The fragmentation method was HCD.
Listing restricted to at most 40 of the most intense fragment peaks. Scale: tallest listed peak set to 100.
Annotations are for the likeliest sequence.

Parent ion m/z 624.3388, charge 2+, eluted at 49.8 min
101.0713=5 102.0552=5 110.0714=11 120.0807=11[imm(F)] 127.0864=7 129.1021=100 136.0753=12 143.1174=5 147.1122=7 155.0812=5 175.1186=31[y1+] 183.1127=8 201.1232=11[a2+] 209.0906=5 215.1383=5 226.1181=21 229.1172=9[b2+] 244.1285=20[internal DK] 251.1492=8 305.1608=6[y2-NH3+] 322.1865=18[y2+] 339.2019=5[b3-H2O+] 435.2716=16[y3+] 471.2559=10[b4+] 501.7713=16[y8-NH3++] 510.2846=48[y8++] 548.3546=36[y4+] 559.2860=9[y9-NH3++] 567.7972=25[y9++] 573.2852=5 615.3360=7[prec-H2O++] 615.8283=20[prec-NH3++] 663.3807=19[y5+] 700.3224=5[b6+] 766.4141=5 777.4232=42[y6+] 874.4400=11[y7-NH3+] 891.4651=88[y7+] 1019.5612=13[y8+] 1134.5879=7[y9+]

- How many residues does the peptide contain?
  A total of 10 residues.

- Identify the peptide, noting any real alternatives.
  * LDKNNDLLFR (probable, 90%)
* IDKNNDLLFR (outside chance, 10%)
Mass alone cannot separate the I and L versions.

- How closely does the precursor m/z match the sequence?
  theoretical_mz=624.3408; error=-3.2 ppm.

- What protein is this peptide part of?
  Unconventional myosin-Ic (MYO1C, O00159), residues 559 to 568 (not unique: other genes encoding it, 1).